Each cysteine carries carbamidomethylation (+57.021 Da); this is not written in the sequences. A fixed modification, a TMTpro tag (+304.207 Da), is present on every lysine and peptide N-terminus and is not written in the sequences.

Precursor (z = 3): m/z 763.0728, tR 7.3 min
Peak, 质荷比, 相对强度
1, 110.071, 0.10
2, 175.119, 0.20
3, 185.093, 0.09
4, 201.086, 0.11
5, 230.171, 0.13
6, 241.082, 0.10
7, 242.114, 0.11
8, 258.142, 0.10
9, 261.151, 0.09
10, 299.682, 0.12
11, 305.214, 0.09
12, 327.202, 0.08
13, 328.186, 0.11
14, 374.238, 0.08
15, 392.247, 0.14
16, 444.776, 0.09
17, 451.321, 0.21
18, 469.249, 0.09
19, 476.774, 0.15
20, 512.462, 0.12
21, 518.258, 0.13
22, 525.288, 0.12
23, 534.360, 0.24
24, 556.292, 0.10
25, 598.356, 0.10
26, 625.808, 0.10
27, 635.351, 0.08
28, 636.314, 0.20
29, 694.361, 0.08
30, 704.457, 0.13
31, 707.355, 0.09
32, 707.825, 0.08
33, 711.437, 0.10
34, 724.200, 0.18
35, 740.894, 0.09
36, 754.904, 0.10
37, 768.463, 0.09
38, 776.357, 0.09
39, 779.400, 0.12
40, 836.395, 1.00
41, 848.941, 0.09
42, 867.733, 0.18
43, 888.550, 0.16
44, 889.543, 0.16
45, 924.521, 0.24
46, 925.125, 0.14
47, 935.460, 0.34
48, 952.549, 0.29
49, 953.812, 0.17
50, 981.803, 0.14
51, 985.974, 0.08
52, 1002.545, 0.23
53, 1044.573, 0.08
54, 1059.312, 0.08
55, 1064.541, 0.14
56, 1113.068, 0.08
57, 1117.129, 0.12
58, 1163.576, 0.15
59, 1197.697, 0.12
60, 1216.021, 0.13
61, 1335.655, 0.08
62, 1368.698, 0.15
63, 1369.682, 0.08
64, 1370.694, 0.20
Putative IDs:
1. SEDAEVLDATPSGIM(+15.99)K - very strong
Elemental formula: C85[13C]14H165N19[15N]4O35S
Error: +2.4 ppm
Bond coverage: 11 of 15
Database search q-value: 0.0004
Protein match: WD repeat-containing protein 44 (WDR44, Q5JSH3)
Protein's organism: Homo sapiens
Measured neutral mass: 2286.197 Da
Order taken from the database: E2-D3, L7-D8, A9-T10, P11-S12
What each peak is: 451.321 (y1+); 598.356 (y2+); 299.682 (y2++); 711.437 (y3+); 768.463 (y4+); 952.549 (y6+); 476.774 (y6++); 392.247 (b1+); 636.314 (b3+); 707.355 (b4+); 836.395 (b5+); 935.460 (b6+); 1163.576 (b8+); 1335.655 (b10+); 534.360 (y2-CH4SO+); 888.550 (y6-CH4SO+); 444.776 (y6-CH4SO++); 242.114 (PSG internal); 328.186 (VLD internal); 305.214 (whole tag)

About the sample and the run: The sample material stems from Homo sapiens. Recorded for this sample: run type: fraction series; material: spinal cord tissue; extract: high-pH reversed-phase peptide fraction; fraction: 57. The digest was prepared with trypsin. The spectra come from Orbitrap Astral, and fragmentation was by HCD.